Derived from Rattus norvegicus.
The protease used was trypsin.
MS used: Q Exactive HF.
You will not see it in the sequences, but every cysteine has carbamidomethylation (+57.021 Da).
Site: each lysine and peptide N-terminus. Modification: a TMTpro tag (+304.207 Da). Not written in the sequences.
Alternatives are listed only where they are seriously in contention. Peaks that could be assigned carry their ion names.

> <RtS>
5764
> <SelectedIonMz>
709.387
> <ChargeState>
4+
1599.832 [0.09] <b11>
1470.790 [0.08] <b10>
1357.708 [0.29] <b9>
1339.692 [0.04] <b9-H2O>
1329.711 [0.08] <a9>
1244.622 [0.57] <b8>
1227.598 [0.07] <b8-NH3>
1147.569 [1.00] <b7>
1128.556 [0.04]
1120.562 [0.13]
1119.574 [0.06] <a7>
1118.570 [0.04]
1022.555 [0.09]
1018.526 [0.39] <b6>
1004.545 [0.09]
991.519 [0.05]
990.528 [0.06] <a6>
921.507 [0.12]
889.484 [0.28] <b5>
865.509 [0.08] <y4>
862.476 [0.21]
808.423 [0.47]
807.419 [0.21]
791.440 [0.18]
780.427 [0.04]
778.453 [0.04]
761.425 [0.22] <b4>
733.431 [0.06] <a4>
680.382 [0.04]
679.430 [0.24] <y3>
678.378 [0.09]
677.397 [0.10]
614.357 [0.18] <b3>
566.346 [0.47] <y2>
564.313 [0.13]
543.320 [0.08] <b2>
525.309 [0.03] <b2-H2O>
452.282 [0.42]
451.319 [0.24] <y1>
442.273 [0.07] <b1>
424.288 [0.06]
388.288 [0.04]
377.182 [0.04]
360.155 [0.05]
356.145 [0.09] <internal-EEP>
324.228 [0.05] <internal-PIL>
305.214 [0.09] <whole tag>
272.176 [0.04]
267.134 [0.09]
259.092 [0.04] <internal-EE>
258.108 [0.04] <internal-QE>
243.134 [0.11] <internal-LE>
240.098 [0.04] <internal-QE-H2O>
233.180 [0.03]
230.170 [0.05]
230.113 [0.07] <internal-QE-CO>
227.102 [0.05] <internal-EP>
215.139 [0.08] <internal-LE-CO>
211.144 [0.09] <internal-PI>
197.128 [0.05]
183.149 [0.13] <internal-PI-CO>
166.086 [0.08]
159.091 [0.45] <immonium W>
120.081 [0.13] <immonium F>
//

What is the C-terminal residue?
The residue is lysine (K).

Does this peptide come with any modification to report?
None.

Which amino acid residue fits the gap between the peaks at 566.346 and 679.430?
Observed difference: 113.084. Matching residue: leucine or isoleucine (L/I). Residue mass: 113.084.

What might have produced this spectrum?
1. HTAFQEEPILELEQWIDK	0.99

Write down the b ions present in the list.
b1, b2, b3, b4, b5, b6, b7, b8, b9, b10 and b11.

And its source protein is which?
Metabolism of cobalamin associated B (Mmab, A0ABK0L5G5), residues 136 to 153.